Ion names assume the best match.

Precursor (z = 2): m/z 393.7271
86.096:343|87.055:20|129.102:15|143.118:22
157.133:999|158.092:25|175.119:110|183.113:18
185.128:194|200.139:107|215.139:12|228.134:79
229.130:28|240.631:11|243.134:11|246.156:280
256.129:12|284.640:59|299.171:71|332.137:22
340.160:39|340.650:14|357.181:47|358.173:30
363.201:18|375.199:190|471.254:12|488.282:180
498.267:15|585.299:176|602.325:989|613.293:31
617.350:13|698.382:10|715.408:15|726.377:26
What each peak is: 175.12 y1 +R, 246.16 y2 +A, 375.20 y3 +E, 488.28 y4 +I, 602.33 y5 +N, 715.41 y6 +I, 185.13 b2 +AI, 299.17 b3 +N, 158.09 y1-17, 229.13 y2-17, 358.17 y3-17, 471.25 y4-17, 585.30 y5-17, 698.38 y6-17, 157.13 a2, 200.14 int(IN-28), 215.14 int(IE-28), 228.13 int(IN), 243.13 int(IE), 86.10 L/I immonium, 87.06 N immonium
Possible identities:
1. AINIEAR [99%]
Error: +0.1 ppm
Backbone bonds with an ion: 6 of 6
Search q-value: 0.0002
Residues the ladder does not order: none

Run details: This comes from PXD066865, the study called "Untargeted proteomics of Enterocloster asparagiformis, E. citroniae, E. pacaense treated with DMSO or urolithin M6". The sample: material: cell lysate; treatment: vehicle (DMSO); time: 4 h. Proteolytic enzyme: trypsin. Acquisition instrument: Orbitrap Fusion.